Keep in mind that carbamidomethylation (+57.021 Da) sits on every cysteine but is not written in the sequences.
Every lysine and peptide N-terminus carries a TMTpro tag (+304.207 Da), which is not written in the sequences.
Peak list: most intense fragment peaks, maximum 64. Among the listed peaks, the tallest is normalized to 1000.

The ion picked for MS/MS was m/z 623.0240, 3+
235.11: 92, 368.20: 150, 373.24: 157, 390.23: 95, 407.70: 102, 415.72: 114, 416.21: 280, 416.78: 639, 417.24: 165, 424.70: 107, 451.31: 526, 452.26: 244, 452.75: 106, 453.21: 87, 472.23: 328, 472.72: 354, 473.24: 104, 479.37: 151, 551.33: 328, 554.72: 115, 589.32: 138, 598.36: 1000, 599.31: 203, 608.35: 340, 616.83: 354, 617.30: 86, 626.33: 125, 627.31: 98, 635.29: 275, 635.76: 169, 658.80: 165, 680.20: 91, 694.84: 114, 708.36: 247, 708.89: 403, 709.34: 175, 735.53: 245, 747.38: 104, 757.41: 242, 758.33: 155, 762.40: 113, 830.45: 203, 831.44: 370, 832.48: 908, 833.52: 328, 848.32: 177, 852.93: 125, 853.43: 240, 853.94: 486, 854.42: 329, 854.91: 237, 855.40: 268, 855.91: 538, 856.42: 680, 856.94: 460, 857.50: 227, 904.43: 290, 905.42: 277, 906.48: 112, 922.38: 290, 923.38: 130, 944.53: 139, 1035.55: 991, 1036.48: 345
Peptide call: FVGPGCLPHFK, 99%
Mods: only the fixed ones
Elemental formula: C76[13C]14H137N17[15N]4O19S
Calculated monoisotopic mass: 1866.0471 Da
Error: +1.6 ppm
Bonds covered: 9 of 10
Neutral mass: 1866.050 Da
Residues the ladder does not order: P4-G5
What each peak is:
- y(3) 2+, 368.20
- y(4) 2+, 416.78
- y(1), 451.31
- b(6)-H2O 2+, 452.75
- b(2), 551.33
- y(2), 598.36
- y(2) isotope, 599.31
- b(3), 608.35
- precursor-H2O 3+, 617.30
- b(9)-H2O 2+, 626.33
- b(9) 2+, 635.29
- y(9) 2+, 658.80
- y(10) 2+, 708.36
- y(3), 735.53
- b(5), 762.40
- y(4), 832.48
- y(4) isotope, 833.52
- b(6)-H2O, 904.43
- b(6), 922.38
- b(6) isotope, 923.38
- b(7), 1035.55
- b(7) isotope, 1036.48

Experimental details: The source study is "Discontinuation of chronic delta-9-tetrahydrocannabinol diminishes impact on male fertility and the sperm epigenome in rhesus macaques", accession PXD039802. Organism(s): Macaca mulatta. Seminal fluid proteins digested on S-Trap micro with trypsin, labelled with TMTpro 18-plex in two plexes with pooled references; 2D reversed-phase fractionation (20 fractions), 140-min LC, Orbitrap Fusion SPS-MS3. Recorded for this sample: run type: fraction series; material: seminal fluid; mixed conditions: pre-THC, moderate THC, heavy THC and post-discontinuation samples plus pooled reference. Cleaved with trypsin. Source instrument: Orbitrap Fusion. Fragment masses are of low resolution, good to about 0.5 m/z.